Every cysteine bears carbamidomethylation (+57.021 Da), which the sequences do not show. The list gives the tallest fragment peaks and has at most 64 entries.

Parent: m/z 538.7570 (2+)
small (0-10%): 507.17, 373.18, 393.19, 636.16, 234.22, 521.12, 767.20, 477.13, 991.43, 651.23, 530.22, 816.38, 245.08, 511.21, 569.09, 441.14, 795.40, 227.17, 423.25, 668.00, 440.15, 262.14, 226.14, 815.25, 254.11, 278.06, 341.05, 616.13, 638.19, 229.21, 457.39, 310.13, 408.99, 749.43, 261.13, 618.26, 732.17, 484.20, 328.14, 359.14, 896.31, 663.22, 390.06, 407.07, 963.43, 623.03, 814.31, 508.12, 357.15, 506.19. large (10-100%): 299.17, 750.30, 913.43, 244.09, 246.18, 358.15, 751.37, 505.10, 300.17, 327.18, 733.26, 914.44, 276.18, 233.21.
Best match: YYNENFKV, almost certain, 99%
Modified residues: none; Theoretical neutral mass: 1075.4975 Da; Intensity explained: 50%; Source protein: Putative peptide biosynthesis protein YydG (yydG, Q45595); Location: 312-319; Precursor neutral mass: 1075.499 Da; Residues the ladder does not order: K7-V8
Annotation: 246.18: y2+, 299.17: a2+, 327.18: b2+, 393.19: y3+, 423.25: b3-H2O+, 441.14: b3+, 507.17: y4+, 508.12: y4+ isotope, 618.26: y5-H2O+, 636.16: y5+, 733.26: y6-NH3+, 750.30: y6+, 751.37: y6+ isotope, 814.31: b6-NH3+, 896.31: y7-NH3+, 913.43: y7+, 914.44: y7+ isotope

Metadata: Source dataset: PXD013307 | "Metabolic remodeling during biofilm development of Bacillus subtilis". Material from Bacillus subtilis subsp. subtilis NCIB 3610 = ATCC 6051 = DSM 10 was analysed. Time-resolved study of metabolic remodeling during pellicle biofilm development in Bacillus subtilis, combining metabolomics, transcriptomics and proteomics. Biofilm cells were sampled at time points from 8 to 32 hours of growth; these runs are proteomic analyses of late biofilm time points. Sample details: strain: NCIB 3610; material: pellicle biofilm cells; time: 28 h. Proteins were subjected to digestion with trypsin. Fragmentation method: HCD. Fragments were measured at unit resolution, so match them within 0.5 m/z.